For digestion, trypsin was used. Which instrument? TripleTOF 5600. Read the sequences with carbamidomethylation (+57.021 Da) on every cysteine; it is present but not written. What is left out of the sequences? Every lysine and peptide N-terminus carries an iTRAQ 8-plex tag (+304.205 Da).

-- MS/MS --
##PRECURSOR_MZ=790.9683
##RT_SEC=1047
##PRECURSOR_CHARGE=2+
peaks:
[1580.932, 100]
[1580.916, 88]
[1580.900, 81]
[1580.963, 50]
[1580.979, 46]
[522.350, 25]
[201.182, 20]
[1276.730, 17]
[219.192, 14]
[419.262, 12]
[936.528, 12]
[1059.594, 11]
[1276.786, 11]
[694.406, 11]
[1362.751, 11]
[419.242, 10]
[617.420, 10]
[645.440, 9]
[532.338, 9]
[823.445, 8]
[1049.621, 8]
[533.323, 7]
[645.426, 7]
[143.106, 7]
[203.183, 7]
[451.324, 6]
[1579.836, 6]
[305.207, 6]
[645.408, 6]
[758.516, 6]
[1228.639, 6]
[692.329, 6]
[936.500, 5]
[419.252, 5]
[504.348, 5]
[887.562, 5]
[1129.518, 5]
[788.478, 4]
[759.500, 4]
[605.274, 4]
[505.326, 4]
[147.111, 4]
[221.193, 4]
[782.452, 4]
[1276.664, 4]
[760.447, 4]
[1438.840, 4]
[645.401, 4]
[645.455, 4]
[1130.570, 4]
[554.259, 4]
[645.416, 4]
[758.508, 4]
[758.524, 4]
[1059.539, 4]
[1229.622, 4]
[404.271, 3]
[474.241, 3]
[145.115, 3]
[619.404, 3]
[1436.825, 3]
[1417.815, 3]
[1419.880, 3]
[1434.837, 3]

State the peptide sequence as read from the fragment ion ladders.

The precursor sits at m/z 790.9683 with charge 2+, so the neutral mass is 1579.922 Da.

y ions: C-terminus first, starting mass water plus a proton (19.018):
y1 451.324: +432.306 = K(+304.21)
y2 522.350: +71.026 = A
y4 694.406: +172.056 = perhaps D + G (order unknown)
y5 823.445: +129.039 = maybe E
y6 936.528: +113.083 = L/I
y7 1049.621: +113.093 = L/I
What is left from the last y ion to MH+: 531.31 = an unassigned stretch

b-ion ladder, read starting at the N-terminus, from a single proton (1.007):
b1 419.252: +418.245 = N with the terminal +304.21
b2 532.338: +113.086 = L/I
b3 645.426: +113.088 = L/I
b4 758.508: +113.082 = L/I
b5 887.562: +129.054 = maybe E
b7 1059.594: +172.032 = perhaps D + G (order unknown)
What remains between the final b ion and the whole peptide (MH+, less water)? 503.32 = perhaps A + K(+304.21) (order unknown)

Sequence with mass gaps: NLLL<gap 129.054><gap 172.032>AK. L = Leu or Ile.

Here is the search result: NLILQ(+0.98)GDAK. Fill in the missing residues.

129.054 Da is Q(+0.98), whose residues add up to 129.043.
172.032 Da is GD, whose residues add up to 172.048.
Peptide mass: 1579.939 Da (calculated).

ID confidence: 99%
Interpreted peaks:
y1: 451.324
y2: 522.350
y4: 694.406
y5: 823.445
y6: 936.528
y7: 1049.621
b1: 419.252
b2: 532.338
b3: 645.426
b4: 758.508
b5: 887.562
b7: 1059.594
y2-NH3: 505.326
a2: 504.348
a3: 617.420
precursor-NH3++: 782.452